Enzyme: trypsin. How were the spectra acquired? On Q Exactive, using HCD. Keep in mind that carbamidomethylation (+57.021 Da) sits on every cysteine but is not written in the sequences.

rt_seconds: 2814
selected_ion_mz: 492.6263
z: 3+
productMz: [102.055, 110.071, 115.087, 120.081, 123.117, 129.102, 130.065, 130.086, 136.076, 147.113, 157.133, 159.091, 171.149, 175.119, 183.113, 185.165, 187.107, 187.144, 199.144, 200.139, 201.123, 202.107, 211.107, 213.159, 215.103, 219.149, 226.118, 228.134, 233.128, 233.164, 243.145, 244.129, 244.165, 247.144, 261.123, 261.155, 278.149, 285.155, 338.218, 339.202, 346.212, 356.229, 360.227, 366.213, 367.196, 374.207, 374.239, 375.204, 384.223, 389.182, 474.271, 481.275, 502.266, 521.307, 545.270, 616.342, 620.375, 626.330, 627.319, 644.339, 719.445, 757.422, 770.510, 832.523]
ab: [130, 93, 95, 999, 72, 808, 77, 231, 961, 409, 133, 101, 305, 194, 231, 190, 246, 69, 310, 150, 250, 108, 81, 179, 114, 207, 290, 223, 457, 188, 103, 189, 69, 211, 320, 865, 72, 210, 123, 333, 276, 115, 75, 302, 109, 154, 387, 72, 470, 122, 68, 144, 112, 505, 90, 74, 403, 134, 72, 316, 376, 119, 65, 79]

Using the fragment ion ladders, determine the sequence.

The 3+ precursor at m/z 492.6263 corresponds to a neutral mass of 1474.857 Da.

y-ion ladder, read starting at the C-terminus, from H2O plus a proton (19.018):
y1 147.113: +128.095 = K
y2 261.155: +114.042 = N
y3 374.239: +113.084 = L/I
y4 521.307: +147.068 = F
y5 620.375: +99.068 = V
y6 719.445: +99.070 = V
y7 832.523: +113.078 = L/I
How far from the last y ion to MH+? 643.34 = a gap, left open

We read the b series from the N-terminus, starting from a proton (1.007):
b2 228.134: +227.127 = a gap that may be A + R, or L/I + N, or Q + V (this step gives no order)
b3 285.155: +57.021 = G
b4 384.223: +99.068 = V
b5 481.275: +97.052 = P
b6 644.339: +163.064 = Y
b7 757.422: +113.083 = L/I

So far the sequence reads [gap 227.127]GVPYLVVFLNK, with masses in place of the unread parts. Leu and Ile weigh the same, so both are written L.

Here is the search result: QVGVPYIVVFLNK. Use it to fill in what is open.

227.127 = QV (calculated 227.127)
The whole peptide comes to 1474.855 Da, against 1474.857 measured.

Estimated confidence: 99%
Explained peaks: 147.11 (y1 +K), 261.16 (y2 +N), 374.24 (y3 +L), 521.31 (y4 +F), 620.38 (y5 +V), 719.45 (y6 +V), 360.23 (y6^2+), 832.52 (y7 +I), 228.13 (b2 +QV), 285.16 (b3 +G), 384.22 (b4 +V), 481.28 (b5 +P), 644.34 (b6 +Y), 757.42 (b7 +I), 129.10 (y1-H2O), 130.09 (y1-NH3), 243.15 (y2-H2O), 244.13 (y2-NH3), 356.23 (y3-H2O), 211.11 (b2-NH3), 366.21 (b4-H2O), 367.20 (b4-NH3), 626.33 (b6-H2O), 627.32 (b6-NH3), 200.14 (a2), 616.34 (a6), 171.15 (internal VV-CO), 185.17 (internal IV-CO), 199.14 (internal VV), 213.16 (internal IV), 219.15 (internal VF-CO), 233.13 (internal PY-CO), 247.14 (internal VF), 261.12 (internal PY), 346.21 (internal VVF), 374.21 (internal PYI), 375.20 (internal FLN), 474.27 (internal VFLN), 120.08 (imm(F)), 136.08 (imm(Y))